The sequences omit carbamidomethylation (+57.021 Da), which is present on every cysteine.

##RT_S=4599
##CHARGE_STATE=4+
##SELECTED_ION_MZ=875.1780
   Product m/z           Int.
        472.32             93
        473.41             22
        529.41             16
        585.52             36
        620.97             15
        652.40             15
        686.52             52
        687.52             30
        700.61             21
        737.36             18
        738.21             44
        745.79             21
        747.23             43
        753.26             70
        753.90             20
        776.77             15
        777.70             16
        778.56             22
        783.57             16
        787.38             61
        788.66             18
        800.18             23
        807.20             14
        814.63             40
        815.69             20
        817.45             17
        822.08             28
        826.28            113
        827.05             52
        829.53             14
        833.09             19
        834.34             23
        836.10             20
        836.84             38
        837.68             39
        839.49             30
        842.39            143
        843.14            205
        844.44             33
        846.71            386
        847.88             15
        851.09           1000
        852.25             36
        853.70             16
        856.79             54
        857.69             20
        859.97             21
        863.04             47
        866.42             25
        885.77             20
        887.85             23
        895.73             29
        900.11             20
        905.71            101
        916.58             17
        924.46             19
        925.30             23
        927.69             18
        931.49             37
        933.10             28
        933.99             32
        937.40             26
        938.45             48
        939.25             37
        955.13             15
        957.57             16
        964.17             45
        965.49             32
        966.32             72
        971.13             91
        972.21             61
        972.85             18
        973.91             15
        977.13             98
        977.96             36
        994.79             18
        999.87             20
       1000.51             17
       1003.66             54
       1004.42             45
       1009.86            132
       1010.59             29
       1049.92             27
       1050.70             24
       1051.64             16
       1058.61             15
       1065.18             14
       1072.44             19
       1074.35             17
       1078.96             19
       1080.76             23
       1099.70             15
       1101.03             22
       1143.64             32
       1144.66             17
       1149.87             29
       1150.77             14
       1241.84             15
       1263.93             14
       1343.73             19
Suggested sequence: AKVET[Phospho]PPLSAS[Phospho]PPQQRPPGPGTGDSAQTLPSLR
Probability: 0.40
Runners-up: AKVETPPLS[Phospho]AS[Phospho]PPQQRPPGPGTGDSAQTLPSLR (0.35); AKVETPPLSAS[Phospho]PPQQRPPGPGTGDS[Phospho]AQTLPSLR (0.05); AKVETPPLSAS[Phospho]PPQQRPPGPGT[Phospho]GDSAQTLPSLR (0.05)
The fragments leave the site open.
Protein's organism: Mus musculus | Measured neutral mass: 3496.683 Da
Peak identities for the leading candidate:
472.32: y4
473.41: y4 isotope
585.52: y5
686.52: y6
687.52: y6 isotope
814.63: y7
815.69: y7 isotope
826.28: y17^2
843.14: b24^3
846.71: b15^2
851.09: precursor-98^4
905.71: b9-98 or b27-98^3
977.13: b29-98^3
1003.66: b9
1009.86: b29^3
1080.76: y21^2
1143.64: b11-98

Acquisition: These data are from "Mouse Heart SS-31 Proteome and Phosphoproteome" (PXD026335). organism=Mus musculus. Sample conditions: material: heart; extract: phosphopeptide enrichment (Fe-IMAC); method: LTQ Orbitrap Velos, CID ion trap MS/MS. Protease used: trypsin. The technique used to fragment the peptides was CID. Low-resolution MS/MS; allow 0.5 m/z on fragment masses.